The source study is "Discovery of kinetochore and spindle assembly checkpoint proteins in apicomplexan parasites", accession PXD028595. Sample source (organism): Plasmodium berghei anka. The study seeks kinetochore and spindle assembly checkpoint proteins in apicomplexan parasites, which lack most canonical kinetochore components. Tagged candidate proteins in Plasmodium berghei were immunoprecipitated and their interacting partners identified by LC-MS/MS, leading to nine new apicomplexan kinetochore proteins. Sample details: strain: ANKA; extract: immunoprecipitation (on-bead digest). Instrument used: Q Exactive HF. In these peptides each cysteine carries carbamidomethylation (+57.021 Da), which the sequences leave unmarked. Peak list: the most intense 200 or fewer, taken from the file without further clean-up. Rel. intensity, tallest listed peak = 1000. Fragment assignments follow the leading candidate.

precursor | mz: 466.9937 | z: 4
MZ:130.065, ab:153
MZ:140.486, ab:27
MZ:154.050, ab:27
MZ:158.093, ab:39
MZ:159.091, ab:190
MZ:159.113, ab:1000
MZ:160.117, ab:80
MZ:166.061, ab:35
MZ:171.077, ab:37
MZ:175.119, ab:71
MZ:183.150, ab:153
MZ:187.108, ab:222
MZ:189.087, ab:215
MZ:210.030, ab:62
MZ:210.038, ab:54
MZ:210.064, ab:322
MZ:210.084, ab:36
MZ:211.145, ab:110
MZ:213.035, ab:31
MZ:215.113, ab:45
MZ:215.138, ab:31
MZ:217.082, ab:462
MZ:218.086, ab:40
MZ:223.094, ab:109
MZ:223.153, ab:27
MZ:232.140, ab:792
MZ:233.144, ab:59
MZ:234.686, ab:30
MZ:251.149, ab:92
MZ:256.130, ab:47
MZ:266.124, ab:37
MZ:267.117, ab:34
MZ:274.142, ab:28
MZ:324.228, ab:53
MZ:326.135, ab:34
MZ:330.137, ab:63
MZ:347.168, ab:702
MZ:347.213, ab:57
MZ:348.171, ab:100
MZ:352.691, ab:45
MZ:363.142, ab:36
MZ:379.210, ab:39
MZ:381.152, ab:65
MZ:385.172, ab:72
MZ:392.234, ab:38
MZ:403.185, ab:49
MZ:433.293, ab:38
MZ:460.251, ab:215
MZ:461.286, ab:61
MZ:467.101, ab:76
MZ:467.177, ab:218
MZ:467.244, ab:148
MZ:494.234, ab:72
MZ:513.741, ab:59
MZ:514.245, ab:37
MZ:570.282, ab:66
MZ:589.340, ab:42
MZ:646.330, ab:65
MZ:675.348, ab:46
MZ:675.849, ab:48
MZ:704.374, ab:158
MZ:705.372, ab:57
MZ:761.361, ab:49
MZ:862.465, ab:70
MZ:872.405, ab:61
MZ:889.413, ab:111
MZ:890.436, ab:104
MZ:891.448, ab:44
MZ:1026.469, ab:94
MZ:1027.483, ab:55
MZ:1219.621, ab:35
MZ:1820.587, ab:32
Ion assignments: 159.113 a2, 232.140 y2, 347.168 y3, 217.082 internal-SE, 187.108 b2, 460.251 y4, 189.087 internal-SE-CO, 159.091 imm W, 704.374 internal-PILHQD, 183.150 internal-LP-CO, 889.413 y7, 211.145 internal-LP, 348.171 y3 M+1, 1026.469 y8, 251.149 internal-LH, 160.117 a2 M+1, 494.234 internal-LHQD, 385.172 b4-H2O, 175.119 y1, 570.282 y9^2, 646.330 y5, 381.152 internal-HQD, 330.137 y3-NH3, 461.286 internal-PILH, 513.741 y8^2, 233.144 y2 M+1, 705.372 internal-PILHQD M+1, 1027.483 y8 M+1, 324.228 internal-LPI, 403.185 b4, 761.361 y6, 675.849 y11^2 M+1, 256.130 b3-H2O, 675.348 y11^2, 215.113 y2-NH3, 589.340 internal-PILHQ, 218.086 internal-SE M+1, 379.210 internal-LHQ, 158.093 y1-NH3, 514.245 y8^2 M+1, 266.124 internal-HQ, 1219.621 b11, 274.142 b3, 223.153 internal-LH-CO
Proposed sequence: SVSELPILHQDWLN[Deamidated]GR, high, 99%
Precursor mass error: -1.2 ppm
Matched intensity: 75%
Order taken from the database: S1-V2, P6-I7